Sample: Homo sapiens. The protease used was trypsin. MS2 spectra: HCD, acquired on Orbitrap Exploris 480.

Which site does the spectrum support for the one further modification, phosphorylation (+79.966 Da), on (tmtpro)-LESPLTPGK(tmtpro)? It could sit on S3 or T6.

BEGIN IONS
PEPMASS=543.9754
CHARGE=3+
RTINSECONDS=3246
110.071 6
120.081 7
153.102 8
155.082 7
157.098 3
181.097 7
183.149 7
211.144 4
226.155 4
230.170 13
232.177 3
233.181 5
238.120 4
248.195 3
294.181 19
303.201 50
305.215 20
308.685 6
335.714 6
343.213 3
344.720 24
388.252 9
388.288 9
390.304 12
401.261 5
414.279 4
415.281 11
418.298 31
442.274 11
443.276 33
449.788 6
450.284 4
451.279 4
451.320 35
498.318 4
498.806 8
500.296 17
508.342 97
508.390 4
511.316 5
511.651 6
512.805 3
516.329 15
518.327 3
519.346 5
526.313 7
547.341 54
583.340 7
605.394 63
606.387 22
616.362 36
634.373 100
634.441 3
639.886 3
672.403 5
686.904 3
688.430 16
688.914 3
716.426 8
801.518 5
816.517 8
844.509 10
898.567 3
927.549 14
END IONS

The position is T6, as in (tmtpro)-LESPLT(ph)PGK(tmtpro). Compatible with b_3 at 634.373 and b_5 at 844.509: T6. Not compatible: S3.

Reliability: almost certain
What each peak is:
ion	m/z
y_1	451.320
y_2	508.342
y_3	605.394
y_3^2+	303.201
b_1	418.298
b_2	547.341
b_3	634.373
b_5	844.509
y_4-H3PO4	688.430
y_4-H3PO4^2+	344.720
y_5-H3PO4	801.518
y_5-H3PO4^2+	401.261
y_6-H3PO4	898.567
y_6-H3PO4^2+	449.788
b_3-H2O	616.362
b_6-H3PO4	927.549
a_1	390.304
a_2	519.346
a_5	816.517
p-H3PO4^3+	511.316
int. PG	155.082
int. PL-CO	183.149
int. PL	211.144
tag ion	305.215
p-H3PO4^3+ 13C	511.651